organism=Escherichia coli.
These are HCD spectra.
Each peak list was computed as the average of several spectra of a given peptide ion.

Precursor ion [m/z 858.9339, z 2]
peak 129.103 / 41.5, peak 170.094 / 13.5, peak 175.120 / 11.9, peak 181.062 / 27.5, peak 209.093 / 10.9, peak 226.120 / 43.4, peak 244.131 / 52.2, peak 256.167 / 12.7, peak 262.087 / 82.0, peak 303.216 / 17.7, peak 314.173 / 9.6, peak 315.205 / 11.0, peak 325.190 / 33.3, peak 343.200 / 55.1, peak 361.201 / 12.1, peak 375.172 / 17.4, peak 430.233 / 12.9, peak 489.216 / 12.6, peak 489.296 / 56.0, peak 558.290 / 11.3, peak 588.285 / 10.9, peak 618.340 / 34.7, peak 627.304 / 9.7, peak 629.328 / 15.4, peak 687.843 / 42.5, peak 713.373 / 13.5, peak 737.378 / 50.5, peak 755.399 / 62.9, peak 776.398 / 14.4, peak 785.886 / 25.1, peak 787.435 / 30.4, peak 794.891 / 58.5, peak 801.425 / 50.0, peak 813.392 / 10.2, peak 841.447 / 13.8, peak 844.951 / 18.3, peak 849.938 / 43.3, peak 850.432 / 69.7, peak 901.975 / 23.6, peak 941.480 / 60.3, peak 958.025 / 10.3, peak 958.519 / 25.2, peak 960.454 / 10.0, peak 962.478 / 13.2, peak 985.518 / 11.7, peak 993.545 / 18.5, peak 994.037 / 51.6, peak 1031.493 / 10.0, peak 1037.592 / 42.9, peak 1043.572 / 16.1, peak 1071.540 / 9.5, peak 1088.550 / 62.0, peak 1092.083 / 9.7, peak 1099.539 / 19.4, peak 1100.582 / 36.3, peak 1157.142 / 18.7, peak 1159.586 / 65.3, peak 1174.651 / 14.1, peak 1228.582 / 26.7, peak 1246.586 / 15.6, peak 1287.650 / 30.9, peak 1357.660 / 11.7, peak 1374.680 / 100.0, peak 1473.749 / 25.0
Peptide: DKVSQAFWHEWRK - firm, 99%
Monoisotopic mass: 1715.8532 Da
Intensity explained: 63%
Bond coverage: 12 of 12
Protein match: Fumarate reductase flavoprotein subunit (frdA, P00363)
Stretches of unproven order: none
Peak identities:
y10 1374.68
p-NH3++ 850.43
y8 1159.59
y5 755.40
y7 1088.55
y6 941.48
y3 489.30
b3 343.20
b2 244.13
y11++ 737.38
y12++ 801.43
b2-H2O 226.12
p-H2O++ 849.94
y10++ 687.84
y1-H2O 129.10
y4 618.34
b3-H2O 325.19
y9 1287.65
b10 1228.58
b12++ 785.89
y11 1473.75
b9 1099.54
y2 303.22
b6 629.33
b7 776.40
b8 962.48
b4 430.23
y10-NH3 1357.66
b5 558.29
a3 315.21
a9 1071.54